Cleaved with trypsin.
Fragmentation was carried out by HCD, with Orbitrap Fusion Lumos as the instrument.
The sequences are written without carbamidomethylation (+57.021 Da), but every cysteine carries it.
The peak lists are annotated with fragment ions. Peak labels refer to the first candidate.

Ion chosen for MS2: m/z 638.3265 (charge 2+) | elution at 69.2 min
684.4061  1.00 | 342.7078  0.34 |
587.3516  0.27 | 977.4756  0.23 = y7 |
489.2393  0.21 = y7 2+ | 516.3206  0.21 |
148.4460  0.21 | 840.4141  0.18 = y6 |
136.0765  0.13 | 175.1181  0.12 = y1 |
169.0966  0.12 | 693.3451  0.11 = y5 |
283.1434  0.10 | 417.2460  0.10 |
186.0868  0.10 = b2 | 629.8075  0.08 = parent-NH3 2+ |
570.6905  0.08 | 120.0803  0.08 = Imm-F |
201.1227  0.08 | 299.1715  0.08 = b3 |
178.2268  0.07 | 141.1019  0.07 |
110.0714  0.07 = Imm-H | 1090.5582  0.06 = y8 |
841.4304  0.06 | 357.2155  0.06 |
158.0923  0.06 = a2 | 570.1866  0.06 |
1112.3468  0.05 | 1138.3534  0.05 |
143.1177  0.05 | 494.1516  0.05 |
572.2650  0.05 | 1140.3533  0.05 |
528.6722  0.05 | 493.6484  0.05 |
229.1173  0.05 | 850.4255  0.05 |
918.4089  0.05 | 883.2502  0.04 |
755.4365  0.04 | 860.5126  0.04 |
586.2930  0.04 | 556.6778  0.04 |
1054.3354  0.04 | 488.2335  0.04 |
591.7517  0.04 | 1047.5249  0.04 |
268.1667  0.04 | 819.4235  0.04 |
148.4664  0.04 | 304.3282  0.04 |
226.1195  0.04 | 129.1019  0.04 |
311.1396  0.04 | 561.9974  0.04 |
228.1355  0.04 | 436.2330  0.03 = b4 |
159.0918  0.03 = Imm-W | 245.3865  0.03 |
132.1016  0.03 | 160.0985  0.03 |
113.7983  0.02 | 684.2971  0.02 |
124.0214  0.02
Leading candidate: NAIHFQGFWR (very strong, 99%)
PTMs: none; Bond coverage: 5 of 9; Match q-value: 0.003